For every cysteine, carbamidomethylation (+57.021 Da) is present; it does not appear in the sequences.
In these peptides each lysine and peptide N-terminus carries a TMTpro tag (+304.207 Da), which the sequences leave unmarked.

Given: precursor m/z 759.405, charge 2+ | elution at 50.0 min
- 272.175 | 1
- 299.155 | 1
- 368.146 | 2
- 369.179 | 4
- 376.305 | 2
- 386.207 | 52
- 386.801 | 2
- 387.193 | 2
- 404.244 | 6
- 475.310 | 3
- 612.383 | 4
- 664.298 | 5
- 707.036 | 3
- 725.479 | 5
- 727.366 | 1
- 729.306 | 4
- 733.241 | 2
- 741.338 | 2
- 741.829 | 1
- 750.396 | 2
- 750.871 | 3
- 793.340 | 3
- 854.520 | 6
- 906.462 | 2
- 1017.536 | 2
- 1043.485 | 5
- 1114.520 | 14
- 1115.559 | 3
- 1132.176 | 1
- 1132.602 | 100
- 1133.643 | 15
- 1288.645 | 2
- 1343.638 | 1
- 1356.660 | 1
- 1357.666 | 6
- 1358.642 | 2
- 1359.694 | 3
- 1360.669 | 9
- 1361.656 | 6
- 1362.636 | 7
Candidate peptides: {"VAHIEYDPNR": "secure"}
Modified residues: only the fixed ones; Theoretical neutral mass: 1516.7959 Da; Bonds covered: 8 of 9; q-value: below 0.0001; Species: Streptomyces formicae; Order not shown by the fragments: P8-N9
Annotation:
mz,ion
386.207,y3
664.298,y5
793.340,y6
906.462,y7
1043.485,y8
1114.520,y9
475.310,b2
612.383,b3
725.479,b4
854.520,b5
1017.536,b6
1132.602,b7
1343.638,b9
369.179,y3-NH3
750.396,p-H2O 2+
750.871,p-NH3 2+

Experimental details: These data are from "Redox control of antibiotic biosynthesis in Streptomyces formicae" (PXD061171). The sample originates from Streptomyces formicae. Sample conditions: material: whole-cell biomass; medium: SFM agar; time: 5 days growth. The protease used was trypsin. Acquisition: CID on Orbitrap Eclipse.